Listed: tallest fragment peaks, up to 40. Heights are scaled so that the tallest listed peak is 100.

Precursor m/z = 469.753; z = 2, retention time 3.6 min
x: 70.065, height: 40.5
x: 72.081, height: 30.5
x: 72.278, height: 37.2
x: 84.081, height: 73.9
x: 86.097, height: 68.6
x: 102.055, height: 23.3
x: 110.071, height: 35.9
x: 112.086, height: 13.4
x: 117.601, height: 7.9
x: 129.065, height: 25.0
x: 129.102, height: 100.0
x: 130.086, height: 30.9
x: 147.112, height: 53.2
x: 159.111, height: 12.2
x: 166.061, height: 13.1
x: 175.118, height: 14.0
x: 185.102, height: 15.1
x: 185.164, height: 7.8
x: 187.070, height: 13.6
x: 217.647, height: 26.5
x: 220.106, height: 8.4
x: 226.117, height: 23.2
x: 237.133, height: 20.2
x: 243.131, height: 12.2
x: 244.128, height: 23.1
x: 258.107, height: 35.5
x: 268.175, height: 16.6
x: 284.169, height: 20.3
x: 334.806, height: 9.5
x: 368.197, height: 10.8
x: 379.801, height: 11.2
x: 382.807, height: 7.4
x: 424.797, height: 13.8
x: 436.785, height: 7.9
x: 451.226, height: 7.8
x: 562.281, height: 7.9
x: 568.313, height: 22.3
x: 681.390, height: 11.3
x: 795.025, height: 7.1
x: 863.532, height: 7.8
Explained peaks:
- V immonium, 72.081
- K-NH3 immonium, 84.081
- L/I immonium, 86.097
- E immonium, 102.055
- H immonium, 110.071
- b2, 129.065
- y1-H2O, 129.102
- y1-NH3, 130.086
- y1, 147.112
- b3, 258.107
- y2, 284.169
- y5, 568.313
Candidate sequences:
1. AGELVGQHK: 98%
PTMs: none
Calculated monoisotopic mass: 937.4981 Da
Share of listed intensity explained: 56%
Cleavages seen: 5 of 8
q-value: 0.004
Protein match: Putative NAD-dependent alcohol dehydrogenase (NITMOv2_1733, A0A0K2GB28)
Position in protein: 300-308
Species: Nitrospira moscoviensis
Neutral mass: 937.491 Da
Residues the ladder does not order: A1-G2, V5-Q7

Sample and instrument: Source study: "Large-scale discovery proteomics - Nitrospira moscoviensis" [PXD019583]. Source organism: Nitrospira moscoviensis. The sample: run type: fraction series; strain: M-1; genome: NZ_CP011801.1; material: cells; medium: NOB mineral salts medium with nitrite; setting: membrane bioreactor, steady state; extract: soluble protein fraction, high pH reversed-phase fractionated; fraction: high pH fraction 2. Digested with trypsin. Acquisition instrument: Q Exactive.